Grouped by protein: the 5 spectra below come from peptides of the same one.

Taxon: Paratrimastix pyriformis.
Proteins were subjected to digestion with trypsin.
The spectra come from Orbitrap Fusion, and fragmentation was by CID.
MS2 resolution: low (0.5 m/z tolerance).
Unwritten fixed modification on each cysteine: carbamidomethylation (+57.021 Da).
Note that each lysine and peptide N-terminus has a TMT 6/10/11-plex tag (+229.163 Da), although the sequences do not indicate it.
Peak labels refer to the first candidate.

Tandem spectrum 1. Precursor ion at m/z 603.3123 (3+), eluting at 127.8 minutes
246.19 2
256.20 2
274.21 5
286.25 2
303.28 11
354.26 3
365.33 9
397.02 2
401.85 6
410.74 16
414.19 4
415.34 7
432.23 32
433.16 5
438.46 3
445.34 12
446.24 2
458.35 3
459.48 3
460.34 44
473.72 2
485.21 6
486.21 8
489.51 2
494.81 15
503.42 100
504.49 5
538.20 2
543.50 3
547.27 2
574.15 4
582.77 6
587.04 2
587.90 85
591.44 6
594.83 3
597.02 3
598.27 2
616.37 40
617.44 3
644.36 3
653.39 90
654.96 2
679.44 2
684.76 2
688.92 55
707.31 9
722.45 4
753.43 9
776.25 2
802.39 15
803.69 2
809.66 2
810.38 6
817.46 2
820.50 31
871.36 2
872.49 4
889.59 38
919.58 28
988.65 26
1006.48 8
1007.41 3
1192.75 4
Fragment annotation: y2 +QR (303.28), y3 +E (432.23), y4 +A (503.42), y5 +L (616.37), y6++ +W (401.85), y7 +S (889.59), y7++ (445.34), y8 +V (988.65), b3 +STE (547.27), b4 +C (707.31), b5 +L (820.50), b5++ (410.74), b6 +V (919.58), b6++ (460.34), b7 +S (1006.48), b8 +W (1192.75), b8++ (597.02), b9++ +L (653.39), b10++ +A (688.92), b11++ +E (753.43), y3-NH3 (415.34), b8-H2O++ (587.90), y8++ or b7-H2O++ (494.81), y6 or b5-H2O (802.39), y3 isotope (433.16), y4 isotope (504.49), y5 isotope (617.44), b7 isotope (1007.41)
Suggested sequence: STECLVSWLAEQR 99%

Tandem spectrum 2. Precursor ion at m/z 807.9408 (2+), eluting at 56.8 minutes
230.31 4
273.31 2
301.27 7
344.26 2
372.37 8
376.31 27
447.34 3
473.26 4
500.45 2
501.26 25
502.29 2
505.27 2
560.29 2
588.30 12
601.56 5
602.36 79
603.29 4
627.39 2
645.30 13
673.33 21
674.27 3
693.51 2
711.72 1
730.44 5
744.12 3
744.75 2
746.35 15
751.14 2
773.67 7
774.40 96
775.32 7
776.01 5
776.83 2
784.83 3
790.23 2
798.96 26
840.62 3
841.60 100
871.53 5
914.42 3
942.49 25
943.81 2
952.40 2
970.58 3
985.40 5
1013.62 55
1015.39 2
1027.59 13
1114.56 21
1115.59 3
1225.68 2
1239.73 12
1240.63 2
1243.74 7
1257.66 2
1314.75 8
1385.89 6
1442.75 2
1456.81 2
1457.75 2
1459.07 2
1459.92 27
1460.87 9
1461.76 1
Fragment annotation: y1 +K (376.31), y2 +E (505.27), y3 +P (602.36), y4 +A (673.33), y6 +PA (841.60), y7 +E (970.58), y8 +G (1027.59), y9 +S (1114.56), y10 +E (1243.74), y11 +A (1314.75), b1 +A (301.27), b2 +A (372.37), b3 +E (501.26), b4 +S (588.30), b5 +G (645.30), b6 +E (774.40), b7 +P (871.53), b8 +A (942.49), b9 +A (1013.62), b11 +PE (1239.73), y10-H2O (1225.68), b5-H2O (627.39), a1 (273.31), a2 (344.26), a3 (473.26), a6 (746.35), a8 (914.42), precursor-H2O++ (798.96), b3 isotope (502.29), y3 isotope (603.29), y4 isotope (674.27), b6 isotope (775.32), y9 isotope (1115.59), b11 isotope (1240.63)
Suggested sequence: AAESGEPAAPEK 99%

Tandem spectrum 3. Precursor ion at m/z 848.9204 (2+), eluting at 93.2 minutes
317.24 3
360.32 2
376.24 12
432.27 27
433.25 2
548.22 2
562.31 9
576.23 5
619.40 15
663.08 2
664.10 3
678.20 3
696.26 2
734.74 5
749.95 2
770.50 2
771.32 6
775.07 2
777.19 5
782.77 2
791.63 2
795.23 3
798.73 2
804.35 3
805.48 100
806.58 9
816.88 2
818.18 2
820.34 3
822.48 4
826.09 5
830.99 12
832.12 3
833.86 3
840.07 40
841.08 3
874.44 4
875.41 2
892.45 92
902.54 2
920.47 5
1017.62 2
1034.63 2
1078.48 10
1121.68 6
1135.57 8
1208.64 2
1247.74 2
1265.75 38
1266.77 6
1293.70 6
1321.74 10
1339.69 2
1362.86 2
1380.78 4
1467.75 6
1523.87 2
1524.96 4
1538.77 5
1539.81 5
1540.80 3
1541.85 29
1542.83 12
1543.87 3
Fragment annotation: y1 +K (376.24), y2 +W (562.31), y3 +G (619.40), y4 +W (805.48), y5 +D (920.47), y6 +N (1034.63), y7 +S (1121.68), y8 +S (1208.64), y9 +G (1265.75), y10 +D (1380.78), b1 +S (317.24), b2 +D (432.27), b4 +GS (576.23), b6 +SN (777.19), b7 +D (892.45), b8 +W (1078.48), b9 +G (1135.57), b10 +W (1321.74), y5-H2O (902.54), y9-H2O (1247.74), b7-H2O (874.44), precursor-H2O++ (840.07), b2 isotope (433.25), y4 isotope (806.58), y9 isotope (1266.77)
Suggested sequence: SDGSSNDWGWK 99%

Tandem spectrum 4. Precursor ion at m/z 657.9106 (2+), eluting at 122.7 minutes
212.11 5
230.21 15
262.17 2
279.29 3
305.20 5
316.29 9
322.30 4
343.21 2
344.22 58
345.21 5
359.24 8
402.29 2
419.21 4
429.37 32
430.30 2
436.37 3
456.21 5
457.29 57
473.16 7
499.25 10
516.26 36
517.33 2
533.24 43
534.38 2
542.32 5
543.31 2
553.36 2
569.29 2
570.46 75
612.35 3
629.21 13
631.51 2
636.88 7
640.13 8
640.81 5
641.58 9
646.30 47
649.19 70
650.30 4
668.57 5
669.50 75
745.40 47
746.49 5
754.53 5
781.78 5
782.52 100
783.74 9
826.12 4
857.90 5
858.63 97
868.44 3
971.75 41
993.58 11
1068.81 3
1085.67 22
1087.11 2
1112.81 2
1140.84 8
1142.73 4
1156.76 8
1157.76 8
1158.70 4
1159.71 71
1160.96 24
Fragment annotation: y2 +FR (322.30), y3 +N (436.37), y4 +P (533.24), y5 +L (646.30), y6 +V (745.40), y7 +L (858.63), y8 +I (971.75), b1 +N (344.22), b2 +I (457.29), b3 +L (570.46), b4 +V (669.50), b5 +L (782.52), b7 +PN (993.58), b8 +F (1140.84), y2-NH3 (305.20), y3-NH3 (419.21), y4-NH3 (516.26), b3-NH3 (553.36), a1 (316.29), a2 (429.37), a3 (542.32), a5 (754.53), precursor-H2O++ (649.19), y4-NH3 isotope (517.33), y4 isotope (534.38), y6 isotope (746.49)
Suggested sequence: NILVLPNFR 99%

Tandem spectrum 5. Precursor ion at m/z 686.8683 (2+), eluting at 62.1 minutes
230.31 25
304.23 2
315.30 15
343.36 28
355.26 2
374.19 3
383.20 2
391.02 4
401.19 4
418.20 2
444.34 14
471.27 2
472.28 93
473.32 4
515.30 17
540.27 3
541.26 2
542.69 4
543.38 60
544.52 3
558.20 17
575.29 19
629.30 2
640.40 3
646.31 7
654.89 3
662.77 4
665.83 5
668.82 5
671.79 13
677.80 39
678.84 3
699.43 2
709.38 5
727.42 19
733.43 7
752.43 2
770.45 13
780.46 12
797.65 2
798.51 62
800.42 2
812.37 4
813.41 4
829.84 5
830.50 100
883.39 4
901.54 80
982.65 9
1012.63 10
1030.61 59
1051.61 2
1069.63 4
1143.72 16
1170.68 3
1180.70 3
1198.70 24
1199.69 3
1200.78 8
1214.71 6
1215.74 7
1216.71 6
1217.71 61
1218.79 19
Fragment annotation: y2 +ER (304.23), y5 +PSS (575.29), y6 +A (646.31), y7 +S (733.43), y8 +P (830.50), y9 +A (901.54), y10 +E (1030.61), b1 +L (343.36), b2 +E (472.28), b3 +A (543.38), b4 +P (640.40), b5 +S (727.42), b6 +A (798.51), b8 +PS (982.65), b9 +S (1069.63), b10 +E (1198.70), y3-NH3 (374.19), y6-NH3 (629.30), y8-H2O (812.37), y10-H2O (1012.63), b6-H2O (780.46), b9-H2O (1051.61), b10-H2O (1180.70), a1 (315.30), a2 (444.34), a3 (515.30), a6 (770.45), a10 (1170.68), precursor-H2O++ (677.80), b2 isotope (473.32), b3 isotope (544.52), b10 isotope (1199.69)
Suggested sequence: LEAPSAPSSER 99%

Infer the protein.
E3 ubiquitin-protein ligase HERC2 (PAPYR_6903, A0ABQ8UH86).